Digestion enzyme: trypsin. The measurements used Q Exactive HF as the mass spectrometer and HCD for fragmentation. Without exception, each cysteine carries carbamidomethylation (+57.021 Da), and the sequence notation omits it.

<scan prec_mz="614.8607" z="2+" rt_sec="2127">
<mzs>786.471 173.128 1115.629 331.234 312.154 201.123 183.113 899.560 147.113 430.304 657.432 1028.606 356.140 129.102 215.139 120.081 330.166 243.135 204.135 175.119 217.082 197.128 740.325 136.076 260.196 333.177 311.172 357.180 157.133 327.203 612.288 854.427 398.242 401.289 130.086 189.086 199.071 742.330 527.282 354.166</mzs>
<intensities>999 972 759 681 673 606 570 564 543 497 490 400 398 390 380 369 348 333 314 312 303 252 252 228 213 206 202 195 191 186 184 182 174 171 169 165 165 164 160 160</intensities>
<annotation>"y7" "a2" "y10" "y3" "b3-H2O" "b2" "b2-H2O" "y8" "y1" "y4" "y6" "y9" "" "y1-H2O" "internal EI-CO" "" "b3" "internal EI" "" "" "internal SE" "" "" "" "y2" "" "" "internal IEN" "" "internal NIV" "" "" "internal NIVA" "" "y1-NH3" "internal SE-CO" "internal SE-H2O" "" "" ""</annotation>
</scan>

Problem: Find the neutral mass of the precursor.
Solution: 1227.707 Da; that is (m/z − 1.00728) times 2.

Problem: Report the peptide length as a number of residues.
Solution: The peptide is 11 residues long.

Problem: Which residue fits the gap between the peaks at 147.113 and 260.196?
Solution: The gap amounts to 113.083; the matching residue is leucine or isoleucine (L/I) at residue mass 113.084.

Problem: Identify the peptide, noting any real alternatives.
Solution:
* LSEIENIVAIK | 0.99

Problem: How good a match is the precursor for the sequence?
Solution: Calculation gives m/z 614.8610, hence an error of -0.5 ppm.

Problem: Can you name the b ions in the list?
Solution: b2 and b3.

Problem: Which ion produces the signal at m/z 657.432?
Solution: mz=657.432; ion=y6; description=the last 6 residues (NIVAIK), charge 1+